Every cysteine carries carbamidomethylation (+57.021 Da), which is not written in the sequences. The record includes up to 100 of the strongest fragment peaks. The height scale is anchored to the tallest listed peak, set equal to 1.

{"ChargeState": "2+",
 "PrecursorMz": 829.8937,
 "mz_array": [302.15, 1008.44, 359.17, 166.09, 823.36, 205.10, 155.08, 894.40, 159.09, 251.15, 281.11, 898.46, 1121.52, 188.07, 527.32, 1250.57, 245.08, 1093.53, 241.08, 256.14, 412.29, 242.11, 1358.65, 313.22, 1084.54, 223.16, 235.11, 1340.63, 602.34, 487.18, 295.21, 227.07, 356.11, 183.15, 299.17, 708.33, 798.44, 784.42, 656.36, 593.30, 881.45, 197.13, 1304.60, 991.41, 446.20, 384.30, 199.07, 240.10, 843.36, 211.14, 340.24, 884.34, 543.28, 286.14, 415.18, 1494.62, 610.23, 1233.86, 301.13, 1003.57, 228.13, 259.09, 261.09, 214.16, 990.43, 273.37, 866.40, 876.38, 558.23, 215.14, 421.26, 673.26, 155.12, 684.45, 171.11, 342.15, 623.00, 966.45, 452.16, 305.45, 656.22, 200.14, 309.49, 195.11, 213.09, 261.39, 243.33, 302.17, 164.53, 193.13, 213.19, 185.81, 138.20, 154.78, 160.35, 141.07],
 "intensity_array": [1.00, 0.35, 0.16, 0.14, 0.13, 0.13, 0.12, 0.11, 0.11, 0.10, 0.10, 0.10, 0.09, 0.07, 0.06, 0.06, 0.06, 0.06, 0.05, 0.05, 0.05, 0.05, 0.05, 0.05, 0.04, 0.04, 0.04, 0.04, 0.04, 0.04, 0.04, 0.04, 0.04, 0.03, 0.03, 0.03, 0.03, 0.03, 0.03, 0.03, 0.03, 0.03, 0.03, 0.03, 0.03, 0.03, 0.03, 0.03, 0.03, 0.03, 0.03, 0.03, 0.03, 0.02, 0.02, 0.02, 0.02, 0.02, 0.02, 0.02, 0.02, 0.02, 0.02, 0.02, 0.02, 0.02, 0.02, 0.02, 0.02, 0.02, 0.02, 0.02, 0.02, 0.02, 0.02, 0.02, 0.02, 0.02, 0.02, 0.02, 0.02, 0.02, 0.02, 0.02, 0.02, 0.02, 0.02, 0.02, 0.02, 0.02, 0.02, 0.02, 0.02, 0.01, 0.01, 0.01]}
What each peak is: 302.15 is y2, 359.17 is y3, 205.10 is y1, 159.09 is immonium W, 898.46 is b8, 527.32 is b5, 412.29 is b4, 242.11 is internal-SGP, 313.22 is b3, 1084.54 is b9, 487.18 is internal-DEQN, 295.21 is b3-H2O, 784.42 is b7, 656.36 is b6, 446.20 is y4, 384.30 is a4, 286.14 is internal-AVD, 415.18 is internal-AVDE, 558.23 is internal-EQNW
Peptide matches:
1) KLAVDEQNWESGPW	firm
PTMs: none
Formula: C75H107N19O24
Mass error: -0.5 ppm
Cleavages seen: 11 of 13
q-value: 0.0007
Source protein: Peptidase M3A/M3B catalytic domain-containing protein (eelo-2, O62512)
Position in protein: 273-286
Taxon: Caenorhabditis elegans
Termini: one end was not made by the enzyme
Order taken from the database: K1-A3

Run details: This sample is of Caenorhabditis elegans origin. Sample conditions: strain: syp-4::ha(ie29); gfp::cosa-1(meIs8); genotype: HA-tagged SYP-4, GFP-tagged COSA-1; material: meiotic nuclei from germline; time: young adult (48 hours after L1); medium: peptone-enriched nematode growth medium with E. coli OP50; treatment: bait: anti-HA antibody (SYP-4::HA); extract: anti-HA immunoprecipitation, in-gel digestion. Protease used: chymotrypsin.